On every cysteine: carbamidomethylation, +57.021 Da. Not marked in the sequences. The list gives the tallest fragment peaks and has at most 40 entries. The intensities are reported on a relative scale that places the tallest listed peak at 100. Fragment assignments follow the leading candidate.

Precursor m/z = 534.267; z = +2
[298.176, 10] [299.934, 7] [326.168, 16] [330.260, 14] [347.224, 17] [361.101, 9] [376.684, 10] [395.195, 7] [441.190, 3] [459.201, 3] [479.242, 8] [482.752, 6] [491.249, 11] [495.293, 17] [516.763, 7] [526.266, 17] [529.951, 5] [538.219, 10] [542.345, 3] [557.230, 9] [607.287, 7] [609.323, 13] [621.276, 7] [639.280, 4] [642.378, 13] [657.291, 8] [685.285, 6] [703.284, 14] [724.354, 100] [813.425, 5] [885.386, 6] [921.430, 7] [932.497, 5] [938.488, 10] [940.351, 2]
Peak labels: 347.224 -> y3 +ISK; 609.323 -> y5 +DF; 724.354 -> y6 +D; 938.488 -> y7 +K[+86.0368]; 459.201 -> b3 +EK[+86.0368]D; 921.430 -> b7; 326.168 -> b2-H2O; 441.190 -> b3-H2O; 703.284 -> b5-H2O
Top hit: EK[+86.0368]DDFISK (0.90)
Modified residues: hydroxyisobutyrylation on K2; Chemical formula: C47H74N10O18; Backbone bonds with an ion: 5 of 7; Protein match: GRIP and coiled-coil domain-containing protein 2 (Gcc2, Q8CHG3); Position in protein: 590-597; Protein's organism: Mus musculus

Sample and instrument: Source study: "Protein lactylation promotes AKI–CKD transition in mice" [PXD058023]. The sample derives from Mus musculus. The digesting enzyme was trypsin. The data come from timsTOF Pro. The software merged each recognised isotope cluster into one peak at charge 1.